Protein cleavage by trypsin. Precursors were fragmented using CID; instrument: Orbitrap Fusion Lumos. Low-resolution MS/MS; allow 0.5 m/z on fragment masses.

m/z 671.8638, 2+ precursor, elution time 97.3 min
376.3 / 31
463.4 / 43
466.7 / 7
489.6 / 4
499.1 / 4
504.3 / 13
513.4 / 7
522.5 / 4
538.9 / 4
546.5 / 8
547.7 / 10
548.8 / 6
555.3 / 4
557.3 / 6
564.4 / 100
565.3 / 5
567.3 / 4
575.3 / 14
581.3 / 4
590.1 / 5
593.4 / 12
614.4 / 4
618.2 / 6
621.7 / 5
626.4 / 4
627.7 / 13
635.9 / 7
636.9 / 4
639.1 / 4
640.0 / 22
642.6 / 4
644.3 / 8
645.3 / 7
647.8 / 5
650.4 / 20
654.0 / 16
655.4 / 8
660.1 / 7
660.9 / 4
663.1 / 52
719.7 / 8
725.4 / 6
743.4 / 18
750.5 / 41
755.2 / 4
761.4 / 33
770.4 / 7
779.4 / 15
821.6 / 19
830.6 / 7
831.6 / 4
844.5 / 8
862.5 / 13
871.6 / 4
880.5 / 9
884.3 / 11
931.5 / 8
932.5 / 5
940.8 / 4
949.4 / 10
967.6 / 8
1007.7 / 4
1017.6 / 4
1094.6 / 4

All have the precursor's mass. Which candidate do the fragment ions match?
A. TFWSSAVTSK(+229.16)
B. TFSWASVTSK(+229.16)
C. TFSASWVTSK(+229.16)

B, which is TFSWASVTSK(+229.16). Matching b and y ions: 12 for A, 16 for B and 12 for C.

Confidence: secure
Matched peaks:
564.4,y3
663.1,prec-H2O++
463.4,y2
750.5,y5
761.4,b7-H2O
376.3,y1
821.6,y6
779.4,b7
575.3,b5-H2O
504.3,b4-H2O
862.5,b8-H2O
593.4,b5
949.4,b9-H2O
880.5,b8
546.5,y3-H2O
967.6,b9
565.3,y3 iso1
1094.6,y8
1007.7,y7